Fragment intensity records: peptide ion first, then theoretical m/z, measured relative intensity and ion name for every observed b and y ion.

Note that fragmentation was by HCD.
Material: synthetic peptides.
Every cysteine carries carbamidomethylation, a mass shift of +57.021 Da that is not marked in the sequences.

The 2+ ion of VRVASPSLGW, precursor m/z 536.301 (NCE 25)
205.097;556 (y1)
256.177;18 (b2)
262.119;949 (y2)
349.203;15 (b7++)
355.245;9 (b3)
375.203;100 (y3)
405.745;16 (b8++)
426.282;89 (b4)
434.256;123 (b9++)
462.235;8 (y4)
513.314;232 (b5)
559.287;152 (y5)
646.320;52 (y6)
697.399;284 (b7)
810.483;999 (b8)
816.425;8 (y8)
867.505;940 (b9)

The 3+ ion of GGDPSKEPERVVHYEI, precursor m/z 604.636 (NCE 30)
115.050;52 (b2)
132.102;98 (y1)
230.077;103 (b3)
261.145;51 (y2)
424.208;66 (y3)
561.267;977 (y4)
571.304;90 (y9++)
626.320;187 (b12++)
635.825;36 (y10++)
671.299;42 (b7)
694.849;999 (b13++)
699.872;35 (y11++)
743.388;93 (y12++)
776.381;260 (b14++)
791.915;210 (y13++)
840.902;158 (b15++)
1141.600;32 (y9)

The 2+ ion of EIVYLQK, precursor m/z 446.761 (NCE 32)
147.113;231 (y1)
243.134;139 (b2)
275.171;396 (y2)
325.697;13 (y5++)
342.202;15 (b3)
388.255;649 (y3)
551.319;999 (y4)
650.387;586 (y5)
763.471;13 (y6)

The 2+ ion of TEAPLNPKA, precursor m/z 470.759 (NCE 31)
218.150;63 (y2)
231.098;999 (b2)
302.135;136 (b3)
315.203;408 (y3)
320.195;269 (y6++)
355.713;51 (y7++)
429.246;184 (y4)
542.330;81 (y5)
639.382;721 (y6)
710.420;791 (y7)
839.462;49 (y8)

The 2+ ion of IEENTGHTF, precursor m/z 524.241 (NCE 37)
166.086;135 (y1)
243.134;999 (b2)
267.134;187 (y2)
372.177;51 (b3)
404.193;489 (y3)
461.214;318 (y4)
562.262;270 (y5)
676.305;222 (y6)
805.348;400 (y7)
934.390;377 (y8)

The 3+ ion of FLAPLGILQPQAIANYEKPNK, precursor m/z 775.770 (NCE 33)
147.113;56 (y1)
261.156;999 (y2)
261.160;999 (b2)
332.197;196 (b3)
358.208;421 (y3)
389.708;18 (y6++)
429.250;17 (b4)
446.730;38 (y7++)
482.248;48 (y8++)
486.303;148 (y4)
538.790;31 (y9++)
599.355;36 (b6)
615.346;80 (y5)
638.338;16 (y11++)
686.865;394 (y12++)
712.439;40 (b7)
750.894;39 (y13++)
778.409;87 (y6)
807.436;65 (y14++)
863.978;20 (y15++)
892.489;336 (y16++)
949.031;69 (y17++)
953.582;20 (b9)
963.489;347 (y8)
997.557;246 (y18++)
1033.076;117 (y19++)
1033.078;117 (b19++)
1076.573;108 (y9)
1147.611;124 (y10)
1372.722;588 (y12)
1500.781;66 (y13)
1613.865;58 (y14)

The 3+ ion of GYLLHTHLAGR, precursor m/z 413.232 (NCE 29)
175.119;91 (y1)
208.634;13 (y4++)
221.092;318 (b2)
232.140;52 (y2)
277.164;60 (y5++)
303.178;233 (y3)
327.688;134 (y6++)
334.176;129 (b3)
396.217;990 (y7++)
411.716;43 (b7++)
416.262;250 (y4)
447.260;19 (b4)
452.759;699 (y8++)
509.301;999 (y9++)
553.320;364 (y5)
584.319;33 (b5)
590.833;22 (y10++)
654.368;563 (y6)
791.427;141 (y7)
822.426;16 (b7)

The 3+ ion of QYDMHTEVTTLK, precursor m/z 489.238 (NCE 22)
147.113;93 (y1)
231.650;25 (y4++)
260.197;21 (y2)
292.129;19 (b2)
361.245;39 (y3)
396.229;82 (y7++)
462.292;233 (y4)
464.759;234 (y8++)
530.279;404 (y9++)
561.361;137 (y5)
587.792;999 (y10++)
660.300;18 (b11++)
669.324;180 (y11++)
690.403;54 (y6)
791.451;154 (y7)

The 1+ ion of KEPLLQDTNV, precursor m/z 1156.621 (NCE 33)
258.145;908 (b2)
333.177;175 (y3)
468.282;755 (b4)
576.262;361 (y5)
581.366;999 (b5)
689.346;271 (y6)
709.424;247 (b6)
824.451;558 (b7)
899.483;948 (y8)

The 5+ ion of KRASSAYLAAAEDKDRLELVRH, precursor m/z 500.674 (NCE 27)
156.077;567 (y1)
201.119;28 (b6+++)
301.174;92 (b6++)
382.706;181 (b7++)
427.574;92 (y10+++)
439.248;157 (b8++)
461.783;41 (y7++)
474.767;110 (b9++)
494.267;200 (y12+++)
510.285;78 (b10++)
517.946;291 (y13+++)
519.296;149 (y8++)
541.625;999 (y14+++)
545.804;71 (b11++)
579.320;684 (y15+++)
583.344;90 (y9++)
601.342;153 (b6)
610.325;45 (b12++)
633.674;203 (y16+++)
640.857;107 (y10++)
657.353;73 (y17+++)
705.378;83 (y11++)
740.897;97 (y12++)
764.405;111 (b7)
776.416;69 (y13++)
811.934;67 (y14++)

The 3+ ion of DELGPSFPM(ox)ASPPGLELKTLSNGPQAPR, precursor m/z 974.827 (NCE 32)
172.108;18 (y3++)
175.119;71 (y1)
245.077;348 (b2)
272.172;181 (y2)
343.209;32 (y3)
358.161;97 (b3)
415.182;109 (b4)
512.235;18 (b5)
568.320;73 (y5)
584.825;23 (y11++)
599.267;46 (b6)
625.342;152 (y6)
641.367;33 (y12++)
705.889;16 (y13++)
739.385;123 (y7)
746.336;72 (b7)
790.941;20 (y15++)
826.417;279 (y8)
839.468;70 (y16++)
887.994;999 (y17++)
931.510;149 (y18++)
939.501;143 (y9)
967.029;98 (y19++)
1040.546;330 (y20++)
1040.548;330 (y10)
1089.073;363 (y21++)
1162.607;27 (y22++)
1168.643;113 (y11)
1206.123;29 (y23++)
1281.727;82 (y12)
1410.770;53 (y13)
1523.854;24 (y14)
1677.928;57 (y16)
1774.981;106 (y17)

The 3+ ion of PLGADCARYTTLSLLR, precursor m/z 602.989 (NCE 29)
175.119;36 (y1)
211.144;101 (b2)
268.166;22 (b3)
288.203;4 (y2)
339.203;12 (b4)
401.287;2 (y3)
421.203;5 (b8++)
454.230;12 (b5)
488.319;17 (y4)
561.835;2 (y9++)
601.403;8 (y5)
614.260;2 (b6)
677.369;94 (y11++)
702.451;10 (y6)
734.882;55 (y12++)
760.382;2 (b14++)
770.401;53 (y13++)
798.912;999 (y14++)
803.499;9 (y7)
855.454;401 (y15++)
966.562;10 (y8)

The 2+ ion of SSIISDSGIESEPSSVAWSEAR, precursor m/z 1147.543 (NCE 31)
175.071;21 (b2)
175.119;59 (y1)
246.156;98 (y2)
288.155;213 (b3)
375.199;52 (y3)
401.239;115 (b4)
462.231;167 (y4)
488.271;46 (b5)
603.298;21 (b6)
648.310;122 (y5)
719.347;273 (y6)
747.352;76 (b8)
818.416;52 (y7)
860.436;34 (b9)
905.448;56 (y8)
989.479;34 (b10)
992.480;38 (y9)
1076.511;28 (b11)
1089.532;999 (y10)
1218.575;188 (y11)
1305.607;336 (y12)
1434.650;444 (y13)
1547.734;89 (y14)
1604.755;170 (y15)
1691.787;96 (y16)
1806.814;73 (y17)
1893.846;125 (y18)